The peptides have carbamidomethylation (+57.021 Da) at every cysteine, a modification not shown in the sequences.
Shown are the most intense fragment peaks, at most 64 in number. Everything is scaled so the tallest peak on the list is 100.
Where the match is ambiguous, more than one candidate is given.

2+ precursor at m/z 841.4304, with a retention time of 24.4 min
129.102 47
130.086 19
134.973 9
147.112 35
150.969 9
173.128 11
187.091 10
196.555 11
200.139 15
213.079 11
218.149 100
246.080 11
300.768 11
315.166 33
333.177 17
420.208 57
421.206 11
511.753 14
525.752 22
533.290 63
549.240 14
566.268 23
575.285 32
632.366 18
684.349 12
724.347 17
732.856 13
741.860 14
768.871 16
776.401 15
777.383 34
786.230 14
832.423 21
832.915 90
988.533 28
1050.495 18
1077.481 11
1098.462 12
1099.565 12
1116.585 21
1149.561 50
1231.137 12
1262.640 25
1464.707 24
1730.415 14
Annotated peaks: 147.112 [y1 +K], 218.149 [y2 +A], 333.177 [y3 +D], 420.208 [y4 +S], 533.290 [y5 +L], 632.366 [y6 +V], 988.533 [y9 +ENL], 1116.585 [y10 +Q], 684.349 [y12^2 +NH], 741.860 [y13^2 +D], 777.383 [y14^2 +A], 200.139 [b2 +KA], 315.166 [b3 +D], 566.268 [b5 +NH], 1050.495 [b9], 525.752 [b9^2], 1149.561 [b10 +V], 575.285 [b10^2], 1262.640 [b11 +L], 1464.707 [b13 +SD], 732.856 [b13^2], 129.102 [y1-H2O], 130.086 [y1-NH3], 1099.565 [y10-NH3], 768.871 [y14-NH3^2], 549.240 [b5-NH3], 724.347 [b13-NH3^2], 832.423 [precursor-H2O^2], 832.915 [precursor-NH3^2]
ID: KADNHQENLVLSDAK (confidence 99%)
Error: +1.9 ppm
Intensity explained: 83%
Backbone bonds with an ion: 11 of 14
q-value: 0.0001
From protein: Endoplasmic reticulum resident protein 27 (erp27, A0A671YHN1)
Residues whose order the peaks leave open: N4-H5, E7-L9

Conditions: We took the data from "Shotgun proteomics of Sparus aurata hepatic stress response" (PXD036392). The analysed material came from Sparus aurata. Conditions of this sample: material: liver; trial: overcrowding; time: 54 days. The digestion used trypsin. The experiment used Q Exactive as its mass spectrometer.